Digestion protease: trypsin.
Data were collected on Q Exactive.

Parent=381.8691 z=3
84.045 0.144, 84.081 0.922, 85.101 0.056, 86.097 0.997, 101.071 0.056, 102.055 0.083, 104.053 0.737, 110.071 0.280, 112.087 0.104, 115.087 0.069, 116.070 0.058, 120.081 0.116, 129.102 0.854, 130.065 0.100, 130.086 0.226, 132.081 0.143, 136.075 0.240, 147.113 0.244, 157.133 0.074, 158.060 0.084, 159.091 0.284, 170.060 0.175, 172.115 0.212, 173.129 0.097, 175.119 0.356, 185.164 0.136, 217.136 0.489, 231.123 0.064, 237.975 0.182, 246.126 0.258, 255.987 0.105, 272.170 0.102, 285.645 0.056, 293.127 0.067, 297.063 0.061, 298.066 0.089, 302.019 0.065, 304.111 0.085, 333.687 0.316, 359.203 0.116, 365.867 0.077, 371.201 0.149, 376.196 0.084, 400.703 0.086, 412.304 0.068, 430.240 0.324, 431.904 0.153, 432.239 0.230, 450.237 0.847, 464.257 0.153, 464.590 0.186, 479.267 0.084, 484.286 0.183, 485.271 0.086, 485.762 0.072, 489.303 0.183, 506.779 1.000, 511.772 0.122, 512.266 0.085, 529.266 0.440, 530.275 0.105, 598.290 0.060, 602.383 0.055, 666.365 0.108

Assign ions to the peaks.
84.045 E-H2O immonium, 86.097 L/I immonium, 101.071 Q immonium, 102.055 E immonium, 104.053 M immonium, 112.087 R-NH3 immonium, 175.119 y1, 217.136 a2, 371.201 internal-VRD, 376.196 parent-NH3^3, 400.703 y6^2, 450.237 y7^2, 484.286 internal-LVRD, 506.779 y8^2, 529.266 y4

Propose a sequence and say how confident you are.
MLVRDPQER
Estimated confidence: 0.98

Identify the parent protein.
Serine/threonine-protein kinase PAK 6 (PAK6, Q9NQU5, Homo sapiens), residues 638 to 646.

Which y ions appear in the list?
y1, y4, y6, y7 and y8.

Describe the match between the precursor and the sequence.
The error is -1.0 ppm relative to the theoretical m/z of 381.8695.

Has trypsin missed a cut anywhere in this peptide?
1, C-terminal to R4.